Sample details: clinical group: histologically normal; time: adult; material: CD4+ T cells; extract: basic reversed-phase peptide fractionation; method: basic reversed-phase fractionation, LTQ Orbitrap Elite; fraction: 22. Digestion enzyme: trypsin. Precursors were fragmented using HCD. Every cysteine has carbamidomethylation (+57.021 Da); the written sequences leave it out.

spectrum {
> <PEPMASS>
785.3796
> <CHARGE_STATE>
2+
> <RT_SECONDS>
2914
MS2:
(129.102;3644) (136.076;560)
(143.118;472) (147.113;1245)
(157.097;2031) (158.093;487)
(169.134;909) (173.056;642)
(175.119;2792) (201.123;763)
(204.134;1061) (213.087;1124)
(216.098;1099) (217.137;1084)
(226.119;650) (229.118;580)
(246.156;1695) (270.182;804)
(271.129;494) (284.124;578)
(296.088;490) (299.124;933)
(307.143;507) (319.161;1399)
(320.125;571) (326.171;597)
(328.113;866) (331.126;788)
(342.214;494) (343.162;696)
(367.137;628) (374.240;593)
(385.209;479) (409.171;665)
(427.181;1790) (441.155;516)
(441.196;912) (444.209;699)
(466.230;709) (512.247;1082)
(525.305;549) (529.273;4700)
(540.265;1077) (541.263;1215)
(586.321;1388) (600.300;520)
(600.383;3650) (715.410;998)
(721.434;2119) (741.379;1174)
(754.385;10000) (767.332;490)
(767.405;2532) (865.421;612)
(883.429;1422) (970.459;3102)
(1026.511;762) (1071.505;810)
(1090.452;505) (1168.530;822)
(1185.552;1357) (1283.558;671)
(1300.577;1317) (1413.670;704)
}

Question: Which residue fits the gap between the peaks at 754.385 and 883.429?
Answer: The separation is 129.044, consistent with glutamate (E) at residue mass 129.043.

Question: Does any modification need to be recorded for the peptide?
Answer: Yes. The peptide carries the following: carbamylation on the N-terminus.

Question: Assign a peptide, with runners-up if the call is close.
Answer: [Carbamyl]-ILDNTSEPQPGEAR
ID confidence: very high
Other possibilities: none

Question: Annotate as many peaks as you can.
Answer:
- 129.10: a1+
- 157.10: b1+
- 158.09: y1-NH3+
- 175.12: y1+
- 201.12: internal LD-CO
- 216.10: internal NT
- 226.12: internal PQ
- 229.12: internal LD
- 246.16: y2+
- 270.18: b2+
- 284.12: internal PGE
- 331.13: internal DNT
- 343.16: internal LDN
- 385.21: b3+
- 444.21: internal LDNT
- 512.25: y5-NH3+
- 529.27: y5+
- 600.30: b5+
- 754.39: y7+
- 865.42: y8-H2O+
- 883.43: y8+
- 970.46: y9+
- 1071.51: y10+
- 1168.53: y11-NH3+
- 1185.55: y11+
- 1283.56: y12-NH3+
- 1300.58: y12+
- 1413.67: y13+

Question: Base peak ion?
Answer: m/z 754.385 = y7+; the last 7 residues (PQPGEAR), charge 1+.